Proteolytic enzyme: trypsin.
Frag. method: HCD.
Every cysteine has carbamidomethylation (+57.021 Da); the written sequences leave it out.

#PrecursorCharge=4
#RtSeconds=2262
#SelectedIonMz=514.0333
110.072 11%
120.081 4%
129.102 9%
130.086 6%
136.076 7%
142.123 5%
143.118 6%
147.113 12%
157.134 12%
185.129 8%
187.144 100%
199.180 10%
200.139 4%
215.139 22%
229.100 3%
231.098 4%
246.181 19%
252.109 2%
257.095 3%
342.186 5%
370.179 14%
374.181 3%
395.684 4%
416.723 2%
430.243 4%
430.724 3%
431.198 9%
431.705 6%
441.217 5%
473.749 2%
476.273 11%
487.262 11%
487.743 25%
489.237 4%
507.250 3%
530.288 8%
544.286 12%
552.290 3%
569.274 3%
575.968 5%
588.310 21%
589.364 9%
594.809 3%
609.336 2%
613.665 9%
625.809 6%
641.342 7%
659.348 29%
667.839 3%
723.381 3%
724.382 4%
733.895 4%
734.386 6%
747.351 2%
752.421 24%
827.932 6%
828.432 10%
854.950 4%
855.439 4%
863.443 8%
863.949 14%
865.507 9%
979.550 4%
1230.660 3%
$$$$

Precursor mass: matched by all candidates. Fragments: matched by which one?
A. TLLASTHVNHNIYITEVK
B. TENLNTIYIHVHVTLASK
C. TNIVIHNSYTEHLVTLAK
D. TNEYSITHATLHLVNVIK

Answer: A (TLLASTHVNHNIYITEVK). How many b and y ions match? 16 for A, 2 for B, 1 for C and 1 for D.

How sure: almost certain
Ion assignments: 110.072 (immonium H), 129.102 (y1-H2O+), 130.086 (y1-NH3+), 136.076 (immonium Y), 147.113 (y1+), 157.134 (internal LA-CO), 185.129 (internal LA), 187.144 (a2+), 215.139 (b2+), 231.098 (internal TE), 246.181 (y2+), 252.109 (internal NH), 476.273 (y4+), 552.290 (y14+++), 575.968 (y15+++), 589.364 (y5+), 594.809 (b11++), 613.665 (y16+++), 733.895 (y12++), 752.421 (y6+), 827.932 (y14++), 828.432 (y14++ iso1), 863.443 (y15++), 863.949 (y15++ iso1), 865.507 (y7+), 979.550 (y8+), 1230.660 (y10+)